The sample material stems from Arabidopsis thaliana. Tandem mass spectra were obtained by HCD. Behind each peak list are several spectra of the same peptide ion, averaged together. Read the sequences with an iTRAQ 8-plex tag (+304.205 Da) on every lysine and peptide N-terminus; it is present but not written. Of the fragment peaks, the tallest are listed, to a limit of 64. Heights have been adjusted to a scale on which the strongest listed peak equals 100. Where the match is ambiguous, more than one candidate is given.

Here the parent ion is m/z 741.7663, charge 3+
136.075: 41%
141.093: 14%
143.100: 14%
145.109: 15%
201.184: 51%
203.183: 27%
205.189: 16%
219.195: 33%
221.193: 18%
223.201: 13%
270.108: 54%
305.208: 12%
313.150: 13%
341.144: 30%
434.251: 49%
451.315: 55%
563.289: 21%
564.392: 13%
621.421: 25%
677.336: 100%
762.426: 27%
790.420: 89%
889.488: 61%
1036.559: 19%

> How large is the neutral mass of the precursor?
Applying (m/z − 1.00728) × 3 yields 2222.277 Da.

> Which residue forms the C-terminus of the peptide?
Lysine, K.

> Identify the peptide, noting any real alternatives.
1. EENLVFLPGDALGLK | 0.99

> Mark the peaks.
270.11 = int PGD, 305.21 = cleaved tag, 341.14 = int PGDA, 434.25 = b1, 451.32 = y1, 563.29 = b2, 564.39 = y2, 621.42 = y3, 677.34 = b3, 762.43 = a4, 790.42 = b4, 889.49 = b5, 1036.56 = b6

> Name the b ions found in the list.
b1, b2, b3, b4, b5 and b6.

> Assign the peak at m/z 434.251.
The signal at m/z 434.251 corresponds to b1, namely the first residue (E), charge 1+.

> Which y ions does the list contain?
y1, y2 and y3.